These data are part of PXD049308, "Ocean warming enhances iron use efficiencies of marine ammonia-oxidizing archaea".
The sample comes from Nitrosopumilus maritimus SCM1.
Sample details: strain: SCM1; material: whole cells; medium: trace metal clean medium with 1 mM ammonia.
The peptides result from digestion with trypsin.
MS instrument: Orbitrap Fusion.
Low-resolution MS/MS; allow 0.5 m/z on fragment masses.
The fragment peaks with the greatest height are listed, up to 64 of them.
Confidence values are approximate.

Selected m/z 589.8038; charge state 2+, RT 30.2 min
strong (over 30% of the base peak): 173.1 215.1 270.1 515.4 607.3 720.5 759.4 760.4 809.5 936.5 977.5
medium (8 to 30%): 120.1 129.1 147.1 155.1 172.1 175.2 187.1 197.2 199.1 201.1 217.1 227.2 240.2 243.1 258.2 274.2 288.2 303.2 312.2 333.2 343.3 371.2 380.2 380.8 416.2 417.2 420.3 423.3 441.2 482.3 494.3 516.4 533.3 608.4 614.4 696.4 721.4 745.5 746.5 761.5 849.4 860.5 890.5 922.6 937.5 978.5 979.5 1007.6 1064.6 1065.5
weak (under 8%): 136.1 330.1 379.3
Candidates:
  ELSEIIDMTK: firm
Precursor error: +2.5 ppm; Explained intensity: 26%; Backbone bonds with an ion: 7 of 9; Protein match: Uncharacterized protein (Nmar_0849, A9A1B0); Residues: 128-137; Taxon: Nitrosopumilus maritimus; Measured neutral mass: 1177.593 Da; Stretches of unproven order: E1-L2, M8-T9
Matched peaks:
y1-H2O: 129.1
y1: 147.1
a2: 215.1
b2: 243.1
b3-H2O: 312.2
b3: 330.1
y3: 379.3
b4-H2O: 441.2
y4: 494.3
y5: 607.3
y5 iso1: 608.4
y6: 720.5
y6 iso1: 721.4
y7: 849.4
y8: 936.5
y8 iso1: 937.5